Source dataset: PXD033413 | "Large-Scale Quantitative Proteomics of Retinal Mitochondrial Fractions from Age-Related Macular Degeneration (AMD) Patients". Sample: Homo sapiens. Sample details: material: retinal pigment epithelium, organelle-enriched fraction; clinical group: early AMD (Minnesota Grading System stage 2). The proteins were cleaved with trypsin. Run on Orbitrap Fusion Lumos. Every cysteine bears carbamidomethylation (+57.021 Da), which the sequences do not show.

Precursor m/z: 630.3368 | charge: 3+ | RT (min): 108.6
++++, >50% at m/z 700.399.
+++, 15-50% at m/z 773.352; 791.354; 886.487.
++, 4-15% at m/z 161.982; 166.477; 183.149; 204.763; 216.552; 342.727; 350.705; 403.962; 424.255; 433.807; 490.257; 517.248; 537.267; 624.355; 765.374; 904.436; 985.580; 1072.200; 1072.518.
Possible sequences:
1) EDKEAFAIVSVPLSEVR	moderate, 75%
2) EDKEAFAIVSVPVSEIR	very weak, 15%
Another sequence also explains some of the peaks.
Precursor neutral mass: 1887.989 Da
Fragment assignments (first sequence):
490.257	y4
700.399	y6
350.705	y6++
886.487	y8
985.580	y9
791.354	b7
904.436	b8
773.352	b7-H2O
1072.518	b10-H2O
537.267	b10-NH3++